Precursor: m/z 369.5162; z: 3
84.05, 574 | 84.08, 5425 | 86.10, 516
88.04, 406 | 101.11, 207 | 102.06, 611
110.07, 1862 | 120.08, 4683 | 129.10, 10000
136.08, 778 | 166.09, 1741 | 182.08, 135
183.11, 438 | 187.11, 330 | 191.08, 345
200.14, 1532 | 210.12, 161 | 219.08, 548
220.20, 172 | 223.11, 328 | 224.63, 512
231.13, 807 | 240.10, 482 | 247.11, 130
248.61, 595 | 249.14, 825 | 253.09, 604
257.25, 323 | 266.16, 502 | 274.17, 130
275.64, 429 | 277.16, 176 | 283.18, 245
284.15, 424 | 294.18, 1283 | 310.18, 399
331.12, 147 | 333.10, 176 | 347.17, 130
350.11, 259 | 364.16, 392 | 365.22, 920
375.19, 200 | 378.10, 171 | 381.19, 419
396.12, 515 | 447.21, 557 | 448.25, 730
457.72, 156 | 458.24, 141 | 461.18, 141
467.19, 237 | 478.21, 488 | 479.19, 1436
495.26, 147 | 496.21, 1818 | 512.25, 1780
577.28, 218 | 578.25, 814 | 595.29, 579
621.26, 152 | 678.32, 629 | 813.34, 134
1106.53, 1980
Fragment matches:
166.09	y1
294.18	y2
365.22	y3
183.11	y3++
512.25	y4
266.16	b2
381.19	b3
496.21	b4
248.61	b4++
595.29	b5
277.16	y2-NH3
448.25	y4-CH4SO
249.14	b2-NH3
364.16	b3-NH3
478.21	b4-H2O
479.19	b4-NH3
240.10	b4-NH3++
578.25	b5-NH3
678.32	b6-CH4SO
101.11	a1
1106.53	precursor
191.08	int M[+15.9949]A-CO
200.14	int AK
219.08	int M[+15.9949]A
247.11	int VM[+15.9949]
253.09	int HD
347.17	int M[+15.9949]AK
467.19	int HDDV
84.08	imm(K-NH3)
88.04	imm(D)
110.07	imm(H)
120.08	imm(F)
Sequences that fit:
#1 KHDDVM[+15.9949]AKF 99%
Modified residues: oxidation on M6
Molecular formula: C48H75N13O15S
Theoretical neutral mass: 1105.5226 Da
Mass error: +3.7 ppm
Cleavages seen: 7 of 8
Source protein: 26S proteasome non-ATPase regulatory subunit 1 (PSMD1, Q99460)
Residues: 720-728
Organism: Homo sapiens
Order not shown by the fragments: K1-H2

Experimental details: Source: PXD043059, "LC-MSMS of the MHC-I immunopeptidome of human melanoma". In terms of species, the sample is from Homo sapiens. Sample details: extract: MHC class I immunoprecipitated peptides. Enzyme field: none; sample not digested. Spectra were acquired on orbitrap.